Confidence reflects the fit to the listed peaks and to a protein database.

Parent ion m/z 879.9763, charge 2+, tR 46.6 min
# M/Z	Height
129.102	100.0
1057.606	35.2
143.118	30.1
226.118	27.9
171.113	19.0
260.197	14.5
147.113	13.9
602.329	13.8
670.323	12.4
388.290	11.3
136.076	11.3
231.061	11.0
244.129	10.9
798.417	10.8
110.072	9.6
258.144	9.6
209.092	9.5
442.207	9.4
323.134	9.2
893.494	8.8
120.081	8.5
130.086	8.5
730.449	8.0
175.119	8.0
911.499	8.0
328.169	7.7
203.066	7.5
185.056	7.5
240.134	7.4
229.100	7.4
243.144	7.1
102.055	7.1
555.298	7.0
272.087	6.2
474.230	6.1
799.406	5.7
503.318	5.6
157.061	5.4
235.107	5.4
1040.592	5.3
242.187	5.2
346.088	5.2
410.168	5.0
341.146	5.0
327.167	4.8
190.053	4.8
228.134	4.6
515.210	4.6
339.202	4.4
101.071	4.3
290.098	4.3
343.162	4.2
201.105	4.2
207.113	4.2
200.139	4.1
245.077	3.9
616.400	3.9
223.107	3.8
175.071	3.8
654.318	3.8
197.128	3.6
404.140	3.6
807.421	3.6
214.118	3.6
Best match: GLSSDNKPMVNLDKLK
Confidence: high, 99%
PTMs: none | Intensity explained: 52% | Bond coverage: 9 of 15 | Protein match: SAP domain-containing ribonucleoprotein (SARNP, P82979) | Position in protein: 136-151 | Precursor neutral mass: 1757.938 Da | Order not shown by the fragments: G1-L2, S4-K7, P8-V10
Interpreted peaks: 129.102 y1-H2O+, 130.086 y1-NH3+, 143.118 a2+, 147.113 y1+, 171.113 b2+, 240.134 b3-H2O+, 242.187 y2-H2O+, 258.144 b3+, 260.197 y2+, 272.087 SSD-H2O internal, 290.098 SSD internal, 327.167 b4-H2O+, 328.169 PMV internal, 343.162 NLD internal, 388.290 y3+, 404.140 SSDN internal, 503.318 y4+, 555.298 PMVNL internal, 616.400 y5+, 670.323 PMVNLD internal, 730.449 y6+, 1057.606 y9+

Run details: The biological material was derived from Homo sapiens. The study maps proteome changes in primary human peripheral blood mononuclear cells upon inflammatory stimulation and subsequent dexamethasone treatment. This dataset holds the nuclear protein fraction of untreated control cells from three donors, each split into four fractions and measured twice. The sample: material: peripheral blood mononuclear cells; treatment: untreated control; extract: nuclear proteins; method: Q Exactive LC-MS/MS. The peptides come from proteins digested with trypsin. Fragmented by HCD.